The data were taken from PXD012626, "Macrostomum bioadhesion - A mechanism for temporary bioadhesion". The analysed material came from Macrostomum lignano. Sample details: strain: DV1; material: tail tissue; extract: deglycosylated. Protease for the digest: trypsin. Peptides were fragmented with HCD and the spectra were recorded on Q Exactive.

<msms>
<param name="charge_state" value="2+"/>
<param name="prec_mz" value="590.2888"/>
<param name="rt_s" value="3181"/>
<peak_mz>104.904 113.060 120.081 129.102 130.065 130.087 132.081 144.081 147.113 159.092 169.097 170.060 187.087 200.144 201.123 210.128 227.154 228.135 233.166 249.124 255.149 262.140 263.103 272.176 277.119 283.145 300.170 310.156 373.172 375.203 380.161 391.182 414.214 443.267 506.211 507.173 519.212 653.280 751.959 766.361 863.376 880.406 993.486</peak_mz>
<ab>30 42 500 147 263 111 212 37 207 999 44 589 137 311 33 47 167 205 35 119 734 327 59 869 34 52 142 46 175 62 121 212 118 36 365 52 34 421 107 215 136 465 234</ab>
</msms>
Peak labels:
120.08 imm F
129.10 y(1)-H2O
130.09 y(1)-NH3
147.11 y(1)
159.09 imm W
228.14 internal-LN
262.14 y(2)
263.10 internal-FD
272.18 a(2)
300.17 b(2)
373.17 y(3)-H2O
375.20 internal-NLF
391.18 y(3)
414.21 b(3)
506.21 y(4)
507.17 internal-FDED
653.28 y(5)
766.36 y(6)
863.38 y(7)-NH3
880.41 y(7)
993.49 y(8)
Top hit: WLNLFDEDK
Chance of being right: 99%
Mods: none
Molecular formula: C55H78N12O17
Intensity explained: 65%
Bonds covered: 8 of 8